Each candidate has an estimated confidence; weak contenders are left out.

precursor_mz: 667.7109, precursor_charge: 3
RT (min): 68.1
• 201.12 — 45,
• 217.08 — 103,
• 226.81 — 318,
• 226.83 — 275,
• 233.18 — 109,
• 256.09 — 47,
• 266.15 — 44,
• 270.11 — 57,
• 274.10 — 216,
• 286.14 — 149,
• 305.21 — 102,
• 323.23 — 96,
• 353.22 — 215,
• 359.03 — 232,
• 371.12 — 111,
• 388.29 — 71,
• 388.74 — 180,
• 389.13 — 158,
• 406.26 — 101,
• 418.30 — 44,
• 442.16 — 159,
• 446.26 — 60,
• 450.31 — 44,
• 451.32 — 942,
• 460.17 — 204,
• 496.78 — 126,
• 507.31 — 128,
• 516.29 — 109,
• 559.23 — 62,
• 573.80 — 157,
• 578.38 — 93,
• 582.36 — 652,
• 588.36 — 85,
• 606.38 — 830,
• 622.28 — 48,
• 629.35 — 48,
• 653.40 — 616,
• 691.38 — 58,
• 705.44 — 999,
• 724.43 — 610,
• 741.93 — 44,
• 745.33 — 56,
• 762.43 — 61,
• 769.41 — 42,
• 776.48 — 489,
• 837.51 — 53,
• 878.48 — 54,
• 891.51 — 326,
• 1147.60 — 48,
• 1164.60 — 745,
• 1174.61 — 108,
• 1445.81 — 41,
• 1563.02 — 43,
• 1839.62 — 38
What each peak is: y1+ +K(tmtpro) = 451.32, y2+ +M = 582.36, y3+ +A = 653.40, y4+ +A = 724.43, y5+ +I = 837.51, b1+ +(tmtpro)-T = 406.26, b2+ +T = 507.31, b3+ +V = 606.38, b4+ +V = 705.44, b5+ +A = 776.48, b6+ +D = 891.51, b9+ +TGD = 1164.60, b3-H2O+ = 588.36, a3+ = 578.38, int TV = 201.12, int DT = 217.08, int DTG-H2O = 256.09, int DTG = 274.10, int VAD = 286.14, int DTGD = 389.13, cleaved tag = 305.21
Match: (tmtpro)-TTVVADTGDIAAMK(tmtpro) (secure)
Calculated mass: 2000.1109 Da
Error: -0.0 ppm
Matched intensity: 69%
Backbone bonds with an ion: 11 of 13
Peptide ends: one end was not made by the enzyme
Order not shown by the fragments: T7-D9

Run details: Peptides were generated by digestion with trypsin. The peptides were measured on Orbitrap Fusion Lumos.